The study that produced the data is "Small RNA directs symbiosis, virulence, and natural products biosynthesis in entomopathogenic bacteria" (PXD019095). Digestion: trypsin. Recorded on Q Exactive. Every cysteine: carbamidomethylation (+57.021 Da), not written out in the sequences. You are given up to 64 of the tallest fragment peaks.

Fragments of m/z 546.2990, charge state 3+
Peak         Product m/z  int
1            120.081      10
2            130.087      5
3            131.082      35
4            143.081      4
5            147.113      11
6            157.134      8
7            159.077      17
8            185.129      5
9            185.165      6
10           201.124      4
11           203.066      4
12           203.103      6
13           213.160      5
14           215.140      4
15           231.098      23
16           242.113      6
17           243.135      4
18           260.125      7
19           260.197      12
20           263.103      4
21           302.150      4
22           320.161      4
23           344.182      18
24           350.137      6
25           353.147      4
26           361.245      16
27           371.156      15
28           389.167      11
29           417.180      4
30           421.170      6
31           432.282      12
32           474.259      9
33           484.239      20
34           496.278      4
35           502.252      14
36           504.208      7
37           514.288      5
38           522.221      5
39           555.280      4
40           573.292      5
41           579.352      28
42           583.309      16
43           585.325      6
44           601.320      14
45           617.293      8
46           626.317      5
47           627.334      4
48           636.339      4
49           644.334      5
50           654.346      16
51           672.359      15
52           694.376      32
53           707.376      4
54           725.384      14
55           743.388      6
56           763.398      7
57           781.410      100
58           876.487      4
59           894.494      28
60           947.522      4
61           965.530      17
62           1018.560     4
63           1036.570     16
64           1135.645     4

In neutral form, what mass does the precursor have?
With 1.00728 as the proton mass, (m/z − 1.00728) × 3 = 1635.875 Da.

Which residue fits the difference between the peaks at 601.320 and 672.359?
Gap of 71.039 observed, consistent with residue mass 71.037 for alanine (A).

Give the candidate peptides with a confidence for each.
SATELVAALSDFATLK (firm, 99%)

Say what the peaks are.
y7 = 781.41, a2 = 131.08, y6 = 694.38, y5 = 579.35, y8 = 894.49, internal TE = 231.10, b5-18 = 484.24, internal TEL = 344.18, b2 = 159.08, y9 = 965.53, b7-18 = 654.35, y3 = 361.25, y10 = 1036.57, b6-18 = 583.31, b7 = 672.36, b4-18 = 371.16, b5 = 502.25, b8-18 = 725.38, b6 = 601.32, y4 = 432.28, y2 = 260.20, y1 = 147.11, b4 = 389.17, immonium F = 120.08, a5 = 474.26, internal AL-28 = 157.13, y7-18 = 763.40, b3 = 260.13, b3-18 = 242.11, internal TE-28 = 203.10, internal SDFA = 421.17, internal LV-28 = 185.17, internal SDF = 350.14, b8 = 743.39, y1-17 = 130.09, internal AL = 185.13, internal LV = 213.16, internal EL = 243.14, internal FAT = 320.16, y9-18 = 947.52, internal TL = 215.14, y10-18 = 1018.56, internal FAT-18 = 302.15, internal LS = 201.12, internal AA = 143.08, y8-18 = 876.49, y11 = 1135.65, internal SD = 203.07, internal DF = 263.10

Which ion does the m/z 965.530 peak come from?
The identity of the m/z 965.530 peak is y9: the last 9 residues (ALSDFATLK), charge 1+.

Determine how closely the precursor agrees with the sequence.
The computed m/z is 546.2979; the error is therefore +2.0 ppm.

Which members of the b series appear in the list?
b2, b3, b4, b5, b6, b7 and b8.

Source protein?
2-hydroxyhepta-2,4-diene-1,7-dioate isomerase (GPY51_03490, A0A6L9JFZ4), residues 152 to 167.